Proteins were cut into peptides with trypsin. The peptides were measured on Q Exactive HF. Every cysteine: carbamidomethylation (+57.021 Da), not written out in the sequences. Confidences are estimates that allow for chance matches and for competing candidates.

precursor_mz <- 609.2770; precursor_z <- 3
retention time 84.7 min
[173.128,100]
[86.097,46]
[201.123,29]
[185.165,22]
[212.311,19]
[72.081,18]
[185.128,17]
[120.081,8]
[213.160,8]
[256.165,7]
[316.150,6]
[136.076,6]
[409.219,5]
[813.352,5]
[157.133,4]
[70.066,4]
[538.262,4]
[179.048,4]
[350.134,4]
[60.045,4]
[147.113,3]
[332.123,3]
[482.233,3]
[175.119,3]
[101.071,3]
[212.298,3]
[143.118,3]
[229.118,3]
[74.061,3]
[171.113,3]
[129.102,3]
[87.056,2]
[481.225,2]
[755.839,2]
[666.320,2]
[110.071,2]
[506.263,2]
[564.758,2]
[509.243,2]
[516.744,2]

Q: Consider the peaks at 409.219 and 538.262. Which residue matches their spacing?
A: With a residue mass of 129.043, glutamate (E) matches the gap of 129.043.

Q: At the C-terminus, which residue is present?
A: Arginine, R.

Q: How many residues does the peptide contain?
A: Residue count: 15.

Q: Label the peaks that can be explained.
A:
- 175.119: y1
- 409.219: y3
- 538.262: y4
- 666.320: y5
- 509.243: y8++
- 755.839: y12++
- 813.352: y13++
- 201.123: b2
- 316.150: b3
- 564.758: y9-NH3++
- 60.045: a1
- 173.128: a2
- 229.118: int LD
- 332.123: int DSF-H2O
- 350.134: int DSF
- 72.081: imm V
- 86.097: imm L/I
- 101.071: imm Q
- 110.071: imm H
- 120.081: imm F

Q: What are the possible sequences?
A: SLDSFMQHDVQEFSR
Confidence: very strong, 99%

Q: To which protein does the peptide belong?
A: ubiquitinyl hydrolase 1 (CNAG_05650, J9W030), residues 282 to 296.

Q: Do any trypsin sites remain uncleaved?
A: Missed sites: 0.

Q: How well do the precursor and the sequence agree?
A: The calculated m/z is 609.2773, so the error is -0.5 ppm.

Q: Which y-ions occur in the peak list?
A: y1, y3, y4, y5, y8, y12 and y13.